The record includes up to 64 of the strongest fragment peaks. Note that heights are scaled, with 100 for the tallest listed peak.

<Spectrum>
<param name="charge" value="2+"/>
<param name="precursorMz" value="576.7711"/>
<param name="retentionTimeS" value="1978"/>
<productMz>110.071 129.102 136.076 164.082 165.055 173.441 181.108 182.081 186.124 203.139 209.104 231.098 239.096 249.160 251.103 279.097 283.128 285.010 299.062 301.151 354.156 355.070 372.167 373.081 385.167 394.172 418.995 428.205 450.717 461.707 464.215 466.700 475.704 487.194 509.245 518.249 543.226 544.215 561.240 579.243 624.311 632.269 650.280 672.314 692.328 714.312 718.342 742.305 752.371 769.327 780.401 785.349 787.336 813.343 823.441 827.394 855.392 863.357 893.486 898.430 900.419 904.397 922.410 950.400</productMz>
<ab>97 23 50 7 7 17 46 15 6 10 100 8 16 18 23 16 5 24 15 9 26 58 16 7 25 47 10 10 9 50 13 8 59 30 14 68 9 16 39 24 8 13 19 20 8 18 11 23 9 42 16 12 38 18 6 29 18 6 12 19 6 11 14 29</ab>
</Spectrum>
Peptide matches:
- HAYDGKDYIA (confidence 99%)
Theoretical neutral mass: 1151.5247 Da
Error: +2.5 ppm
Bonds covered: 7 of 9
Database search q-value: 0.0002
From protein: Putative HLA class I histocompatibility antigen, alpha chain H (HLA-H, P01893)
Position in protein: 140-149
Species: Homo sapiens
Measured neutral mass: 1151.528 Da
Annotated peaks:
- b2, 209.104
- imm H, 110.071
- b8^2, 475.704
- imm Y, 136.076
- b7^2, 394.172
- a2, 181.108
- b7-18, 769.327
- b7, 787.336
- b4, 487.194
- b8, 950.400
- b3-18, 354.156
- b7-18^2, 385.167
- int YD-28, 251.103
- b6, 672.314
- b3, 372.167
- int YD, 279.097
- b5, 544.215
- a8, 922.410
- int YDGK, 464.215
- y2, 203.139
- int DGK, 301.151
- b8-18^2, 466.700
- int GK, 186.124

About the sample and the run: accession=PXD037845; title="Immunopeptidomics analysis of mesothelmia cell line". Sample: Homo sapiens. No protease was added before measurement. Acquisition instrument: Orbitrap Fusion.